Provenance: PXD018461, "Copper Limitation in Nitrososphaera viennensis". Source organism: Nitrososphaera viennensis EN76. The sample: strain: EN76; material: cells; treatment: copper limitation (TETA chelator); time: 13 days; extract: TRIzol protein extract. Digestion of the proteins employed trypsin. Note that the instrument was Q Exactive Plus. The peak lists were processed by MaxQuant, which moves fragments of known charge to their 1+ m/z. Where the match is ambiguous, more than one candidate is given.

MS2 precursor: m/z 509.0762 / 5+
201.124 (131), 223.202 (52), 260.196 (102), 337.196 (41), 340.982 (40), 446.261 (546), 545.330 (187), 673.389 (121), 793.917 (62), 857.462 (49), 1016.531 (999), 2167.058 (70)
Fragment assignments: a2 201.124, y2 260.196, y7++ 337.196, y4 446.261, y5 545.330, y7 673.389, y9 857.462
Proposed peptide: VETGKMRPNDKVVVMPSGAVGEIK (confidence 60%)
Measured neutral mass: 2540.345 Da